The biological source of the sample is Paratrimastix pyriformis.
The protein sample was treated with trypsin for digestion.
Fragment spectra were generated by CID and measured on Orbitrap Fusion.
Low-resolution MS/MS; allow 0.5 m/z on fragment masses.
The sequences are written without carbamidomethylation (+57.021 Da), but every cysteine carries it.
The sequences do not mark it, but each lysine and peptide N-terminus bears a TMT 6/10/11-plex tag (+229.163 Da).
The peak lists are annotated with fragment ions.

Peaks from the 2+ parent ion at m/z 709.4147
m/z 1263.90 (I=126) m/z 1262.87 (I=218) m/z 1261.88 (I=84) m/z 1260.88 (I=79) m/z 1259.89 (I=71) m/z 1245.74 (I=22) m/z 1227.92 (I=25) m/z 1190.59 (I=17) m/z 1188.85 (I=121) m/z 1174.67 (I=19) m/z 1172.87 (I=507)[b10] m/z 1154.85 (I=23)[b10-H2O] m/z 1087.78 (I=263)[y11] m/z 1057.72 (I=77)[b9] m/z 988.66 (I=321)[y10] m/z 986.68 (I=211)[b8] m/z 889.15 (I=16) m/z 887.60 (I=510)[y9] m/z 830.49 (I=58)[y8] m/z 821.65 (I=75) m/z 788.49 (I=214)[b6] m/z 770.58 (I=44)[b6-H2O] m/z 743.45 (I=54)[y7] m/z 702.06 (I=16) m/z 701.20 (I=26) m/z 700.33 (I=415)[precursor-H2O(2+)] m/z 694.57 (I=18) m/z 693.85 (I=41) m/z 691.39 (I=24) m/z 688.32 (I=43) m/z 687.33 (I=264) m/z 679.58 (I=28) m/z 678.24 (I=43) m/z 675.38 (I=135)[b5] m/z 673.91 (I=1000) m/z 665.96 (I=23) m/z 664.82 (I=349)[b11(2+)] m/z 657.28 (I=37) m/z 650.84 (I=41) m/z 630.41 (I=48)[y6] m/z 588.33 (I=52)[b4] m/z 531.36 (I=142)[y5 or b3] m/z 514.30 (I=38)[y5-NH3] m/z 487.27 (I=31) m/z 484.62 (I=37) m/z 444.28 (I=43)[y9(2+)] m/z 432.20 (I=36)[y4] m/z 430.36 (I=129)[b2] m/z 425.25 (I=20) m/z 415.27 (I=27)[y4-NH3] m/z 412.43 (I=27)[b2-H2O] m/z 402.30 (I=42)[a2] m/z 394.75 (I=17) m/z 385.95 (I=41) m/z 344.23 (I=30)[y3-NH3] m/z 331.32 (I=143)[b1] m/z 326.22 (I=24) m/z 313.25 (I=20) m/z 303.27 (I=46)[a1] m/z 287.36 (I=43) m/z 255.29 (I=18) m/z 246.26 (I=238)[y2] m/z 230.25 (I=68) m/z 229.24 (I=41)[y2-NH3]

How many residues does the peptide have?
A total of 12 residues.

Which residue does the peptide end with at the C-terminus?
Alanine, i.e. A.

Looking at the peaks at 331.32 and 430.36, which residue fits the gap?
The residue mass of valine (V) is 99.07, which matches the gap of 99.04.

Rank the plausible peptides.
- TVTGSLVVADRA | 0.99

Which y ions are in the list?
y2, y4, y6, y7, y8, y9, y10 and y11.

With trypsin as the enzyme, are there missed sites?
1 skipped, after R11.